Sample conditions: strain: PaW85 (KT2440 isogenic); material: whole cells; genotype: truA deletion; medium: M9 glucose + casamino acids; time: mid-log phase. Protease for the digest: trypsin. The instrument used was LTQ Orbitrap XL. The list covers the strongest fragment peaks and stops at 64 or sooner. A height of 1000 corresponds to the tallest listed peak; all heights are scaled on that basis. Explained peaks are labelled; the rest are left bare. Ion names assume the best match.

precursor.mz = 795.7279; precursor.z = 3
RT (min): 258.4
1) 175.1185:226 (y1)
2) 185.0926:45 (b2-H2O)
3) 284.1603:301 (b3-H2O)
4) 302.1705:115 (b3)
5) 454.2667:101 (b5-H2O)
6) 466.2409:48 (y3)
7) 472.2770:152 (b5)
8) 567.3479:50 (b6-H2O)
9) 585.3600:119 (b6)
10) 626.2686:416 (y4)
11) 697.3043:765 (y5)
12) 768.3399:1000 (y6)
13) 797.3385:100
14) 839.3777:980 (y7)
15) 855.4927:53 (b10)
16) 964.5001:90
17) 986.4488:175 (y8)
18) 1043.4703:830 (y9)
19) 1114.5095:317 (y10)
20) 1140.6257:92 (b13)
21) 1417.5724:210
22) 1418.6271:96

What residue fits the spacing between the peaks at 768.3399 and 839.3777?
Spacing 71.0378 -> alanine (A), residue mass 71.0371.

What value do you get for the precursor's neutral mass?
Taking the proton mass 1.00728 off the m/z and then multiplying by 3 gives 2384.162 Da.

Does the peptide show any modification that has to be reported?
Yes, it is modified: carbamidomethylation on C21.

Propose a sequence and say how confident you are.
TTVVALGGGVIGDMAGFAAAC(+57.02)YQR
Certainty: 0.99

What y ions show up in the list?
y1, y3, y4, y5, y6, y7, y8, y9 and y10.

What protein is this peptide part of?
3-dehydroquinate synthase (aroB, Q88CV2), residues 95 to 118.